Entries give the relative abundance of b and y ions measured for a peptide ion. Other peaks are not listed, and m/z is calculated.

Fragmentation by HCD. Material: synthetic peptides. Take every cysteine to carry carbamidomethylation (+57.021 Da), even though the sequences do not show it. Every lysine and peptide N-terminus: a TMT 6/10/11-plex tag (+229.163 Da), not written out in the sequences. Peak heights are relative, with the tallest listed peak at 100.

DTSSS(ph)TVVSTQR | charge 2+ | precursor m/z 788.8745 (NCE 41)
175.119 100 y1+
303.178 20 y2+
345.197 85 b1+
404.225 11 y3+
446.245 32 b2+
491.257 25 y4+
533.277 41 b3+
590.326 19 y5+
620.309 16 b4+

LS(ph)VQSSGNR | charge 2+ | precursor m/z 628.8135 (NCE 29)
175.119 54 y1+
289.162 6 y2+
343.254 75 b1+
346.183 22 y3+
433.215 31 y4+
510.253 44 b2+
520.247 47 y5+
609.321 10 b3+
648.306 51 y6+
737.380 28 b4+
747.374 100 y7+
824.412 4 b5+
914.373 11 y8+
968.465 5 b7+
1082.508 11 b8+

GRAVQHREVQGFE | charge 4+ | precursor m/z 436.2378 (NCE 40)
148.060 100 y1+
222.150 12 b2++
295.129 6 y2+
345.544 24 b7+++
371.232 10 b5++
388.558 75 b8+++
421.581 42 b9+++
439.762 20 b6++
464.267 95 b10+++
483.274 47 b11+++
517.812 9 b7++
532.297 4 b12+++
582.333 12 b8++
631.868 20 b9++
695.897 18 b10++
724.408 21 b11++

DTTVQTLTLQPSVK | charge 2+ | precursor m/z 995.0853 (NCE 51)
345.197 100 b1+
376.276 33 y1+
446.245 66 b2+
475.344 9 y2+
547.292 89 b3+
562.376 7 y3+
646.361 35 b4+
659.429 11 y4+
774.419 29 b5+
875.467 6 b6+
988.551 1 b7+

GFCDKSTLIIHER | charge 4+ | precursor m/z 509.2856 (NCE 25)
175.119 7 y1+
221.114 14 y3++
277.656 21 y4++
304.162 8 y2+
334.198 18 y5++
390.740 10 y6++
434.260 5 b2+
441.220 57 y3+
442.608 4 y9+++
484.780 2 y8++
533.791 41 b5++
534.294 18 y11+++
554.305 78 y4+
577.307 20 b6++
577.660 3 b11+++
594.291 2 b3+
620.674 3 b12+++
627.831 67 b7++
663.409 3 y9++
667.389 49 y5+
684.373 100 b8++
709.318 4 b4+
720.922 1 y10++
740.915 60 b9++
780.473 17 y6+
797.457 11 b10++
881.520 5 y7+
968.552 4 y8+

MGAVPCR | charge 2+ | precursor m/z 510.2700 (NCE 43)
175.119 64 y1+
335.150 3 y2+
361.211 11 b1+
418.232 23 b2+
432.202 28 y3+
489.269 100 b3+
531.271 5 y4+
588.338 51 b4+
602.308 6 y5+
659.329 19 y6+

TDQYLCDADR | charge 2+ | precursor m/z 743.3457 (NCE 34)
175.119 100 y1+
290.146 5 y2+
331.218 17 b1+
361.183 98 y3+
446.245 78 b2+
476.210 6 y4+
574.303 31 b3+
636.241 8 y5+
737.367 39 b4+
749.325 11 y6+
850.451 30 b5+
912.388 9 y7+
1010.481 7 b6+
1040.447 33 y8+
1125.508 44 b7+
1155.474 12 y9+
1196.546 5 b8+
1311.572 31 b9+

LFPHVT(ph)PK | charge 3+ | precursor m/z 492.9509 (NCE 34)
237.168 5 y2++
343.254 9 b1+
362.721 73 b4++
376.276 17 y1+
412.255 10 b5++
473.328 100 y2+
490.323 74 b2+
494.265 2 y6++
502.762 6 b6++
587.375 21 b3+
724.434 23 b4+
753.411 1 y4+

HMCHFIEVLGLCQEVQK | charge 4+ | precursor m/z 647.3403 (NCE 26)
252.671 5 y2++
302.205 3 y3++
367.229 1 b1+
376.276 53 y1+
398.183 8 b4++
430.756 2 y5++
471.717 20 b5++
485.248 2 b10+++
498.270 1 b2+
504.334 83 y2+
528.259 17 b6++
592.781 100 b7++
603.403 46 y3+
642.315 73 b8++
658.300 3 b3+
661.986 8 b14+++
698.857 25 b9++
727.368 95 b10++
732.445 18 y4+
783.910 12 b11++
795.359 4 b4+
860.504 9 y5+
863.925 5 b12++
927.954 5 b13++
942.428 4 b5+
992.476 6 b14++
1055.512 5 b6+
1184.554 5 b7+
1283.623 6 b8+
1396.707 5 b9+
1566.812 2 b11+

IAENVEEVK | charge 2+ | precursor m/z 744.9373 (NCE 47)
343.254 100 b1+
376.276 59 y1+
414.291 55 b2+
475.344 28 y2+
543.334 65 b3+
604.387 14 y3+
657.377 75 b4+
733.429 12 y4+
756.445 18 b5+
832.498 4 y5+
885.488 21 b6+
946.541 2 y6+
1014.531 7 b7+
1146.620 2 y8+

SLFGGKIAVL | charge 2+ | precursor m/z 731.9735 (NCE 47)
231.170 12 y2+
317.202 100 b1+
415.292 5 y4+
430.286 49 b2+
524.831 32 b6++
577.355 25 b3+
581.373 13 b7++
616.892 7 b8++
634.376 14 b4+
691.398 15 b5+
772.549 2 y5+
829.571 2 y6+
886.592 3 y7+
1033.661 3 y8+
1048.656 2 b6+
1146.745 2 y9+